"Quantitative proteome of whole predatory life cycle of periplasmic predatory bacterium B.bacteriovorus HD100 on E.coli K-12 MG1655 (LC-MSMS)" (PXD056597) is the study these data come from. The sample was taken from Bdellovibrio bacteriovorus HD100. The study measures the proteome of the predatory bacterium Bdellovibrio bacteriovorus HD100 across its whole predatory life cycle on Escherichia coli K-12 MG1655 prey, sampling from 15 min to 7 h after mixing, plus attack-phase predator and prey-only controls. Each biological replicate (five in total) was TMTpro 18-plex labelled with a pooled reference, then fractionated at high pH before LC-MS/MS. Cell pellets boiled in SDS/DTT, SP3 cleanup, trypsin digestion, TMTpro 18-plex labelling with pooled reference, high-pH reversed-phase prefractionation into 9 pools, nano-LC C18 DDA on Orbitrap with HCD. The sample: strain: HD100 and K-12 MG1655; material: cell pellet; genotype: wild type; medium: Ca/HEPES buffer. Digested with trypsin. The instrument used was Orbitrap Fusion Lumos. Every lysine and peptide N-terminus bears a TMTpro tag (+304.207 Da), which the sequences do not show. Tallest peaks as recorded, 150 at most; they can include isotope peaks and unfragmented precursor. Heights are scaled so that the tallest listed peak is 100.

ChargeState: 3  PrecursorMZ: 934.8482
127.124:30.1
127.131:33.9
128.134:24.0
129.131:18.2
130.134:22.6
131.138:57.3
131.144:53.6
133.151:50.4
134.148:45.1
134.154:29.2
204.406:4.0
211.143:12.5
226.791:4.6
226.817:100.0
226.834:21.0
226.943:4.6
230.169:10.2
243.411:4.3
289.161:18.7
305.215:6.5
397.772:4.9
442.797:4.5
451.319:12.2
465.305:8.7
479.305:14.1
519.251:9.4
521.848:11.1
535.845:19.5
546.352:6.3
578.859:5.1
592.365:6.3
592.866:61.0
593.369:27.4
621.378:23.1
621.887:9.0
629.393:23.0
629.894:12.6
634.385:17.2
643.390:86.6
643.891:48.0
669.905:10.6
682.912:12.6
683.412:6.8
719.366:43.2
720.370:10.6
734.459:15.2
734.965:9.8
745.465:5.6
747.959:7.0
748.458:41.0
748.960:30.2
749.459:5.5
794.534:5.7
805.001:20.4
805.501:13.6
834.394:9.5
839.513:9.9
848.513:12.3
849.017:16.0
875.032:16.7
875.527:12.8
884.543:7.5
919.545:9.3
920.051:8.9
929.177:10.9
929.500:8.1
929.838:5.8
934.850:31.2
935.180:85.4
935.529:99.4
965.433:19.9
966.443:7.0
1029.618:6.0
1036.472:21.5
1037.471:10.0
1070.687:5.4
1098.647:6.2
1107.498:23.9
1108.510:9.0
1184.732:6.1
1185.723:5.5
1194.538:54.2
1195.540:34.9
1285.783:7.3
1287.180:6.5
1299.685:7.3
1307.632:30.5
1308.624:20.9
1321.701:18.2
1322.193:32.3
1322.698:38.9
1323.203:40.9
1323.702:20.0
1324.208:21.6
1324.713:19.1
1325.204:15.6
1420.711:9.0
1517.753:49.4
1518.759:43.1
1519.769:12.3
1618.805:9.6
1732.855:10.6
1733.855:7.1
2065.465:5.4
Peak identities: 643.390 [b(6)^2], 935.180 [parent^3 isotope], 592.866 [b(5)^2], 131.138 [reporter], 1194.538 [y(11)], 131.144 [reporter], 133.151 [reporter], 1517.753 [y(14)], 643.891 [b(6)^2 isotope], 134.148 [reporter], 719.366 [y(6)], 1518.759 [y(14) isotope], 748.458 [b(8)^2], 1195.540 [y(11) isotope], 127.131 [reporter], 934.850 [parent^3], 1307.632 [y(12)], 748.960 [b(8)^2 isotope], 127.124 [reporter], 134.154 [reporter], 593.369 [b(5)^2 isotope], 128.134 [reporter], 1107.498 [y(10)], 130.134 [reporter], 1036.472 [y(9)], 1308.624 [y(12) isotope], 805.001 [b(9)^2], 965.433 [y(8)], 535.845 [b(4)^2], 289.161 [y(2)], 129.131 [reporter], 634.385 [b(6)-H2O^2], 875.032 [b(11)-H2O^2], 849.017 [b(10)^2 isotope], 479.305 [b(3)^2], 805.501 [b(9)^2 isotope], 875.527 [b(11)-H2O^2 isotope], 682.912 [b(7)-H2O^2], 211.143 [PI internal], 848.513 [b(10)^2], 1519.769 [y(14) 2nd isotope], 929.177 [parent-NH3^3], 1732.855 [y(16)], 720.370 [y(6) isotope], 1037.471 [y(9) isotope], 839.513 [b(10)-H2O^2], 1618.805 [y(15)], 834.394 [y(7)], 519.251 [y(4)], 919.545 [b(12)^2], 1108.510 [y(10) isotope], 1420.711 [y(13)], 920.051 [b(12)^2 isotope], 1285.783 [b(6)], 1733.855 [y(16) isotope], 966.443 [y(8) isotope], 683.412 [b(7)-H2O^2 isotope], 305.215 [intact tag], 1184.732 [b(5)], 794.534 [b(2)], 749.459 [b(8)^2 2nd isotope], 1070.687 [b(4)], 397.772 [b(2)^2]
Peptide: GKYLNTPIISAAMDTVTENR
How sure: 99%
Calculated mass: 2801.5243 Da
Precursor error: -0.5 ppm
Intensity explained: 69%
Bond coverage: 15 of 19
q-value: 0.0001
Protein's organism: Bdellovibrio bacteriovorus
Observed mass: 2801.523 Da
Order not shown by the fragments: G1-K2, T15-V16, T17-E18, N19-R20